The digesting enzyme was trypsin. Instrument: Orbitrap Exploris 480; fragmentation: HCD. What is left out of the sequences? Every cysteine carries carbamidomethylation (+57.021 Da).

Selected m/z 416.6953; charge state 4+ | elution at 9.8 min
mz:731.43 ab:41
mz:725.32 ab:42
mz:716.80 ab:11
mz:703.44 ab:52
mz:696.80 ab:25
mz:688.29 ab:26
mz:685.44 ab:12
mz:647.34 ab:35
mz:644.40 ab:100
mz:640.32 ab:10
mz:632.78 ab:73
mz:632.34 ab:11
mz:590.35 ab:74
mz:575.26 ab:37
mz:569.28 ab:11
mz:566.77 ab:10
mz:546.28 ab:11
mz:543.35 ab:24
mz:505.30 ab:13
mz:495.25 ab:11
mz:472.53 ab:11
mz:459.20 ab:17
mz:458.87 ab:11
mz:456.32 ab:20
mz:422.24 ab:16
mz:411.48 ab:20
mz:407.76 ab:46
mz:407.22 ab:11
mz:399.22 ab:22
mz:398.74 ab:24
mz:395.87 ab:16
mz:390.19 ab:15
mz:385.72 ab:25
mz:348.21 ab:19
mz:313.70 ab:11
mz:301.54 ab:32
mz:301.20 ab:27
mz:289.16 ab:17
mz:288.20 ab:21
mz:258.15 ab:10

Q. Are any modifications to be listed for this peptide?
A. None to report.

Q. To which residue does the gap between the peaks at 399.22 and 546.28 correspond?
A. The spacing comes out at 147.06. That corresponds to phenylalanine (F), residue mass 147.07.

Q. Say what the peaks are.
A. y10(2+) 632.78 | y12(2+) 725.32 | y9(2+) 575.26 | y11-NH3(2+) 688.29 | y11(2+) 696.80 | y3 399.22 | y8(2+) 495.25 | y12-NH3(2+) 716.80 | y4 546.28

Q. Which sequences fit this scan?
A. ITGQDCERGTFSHR, near certain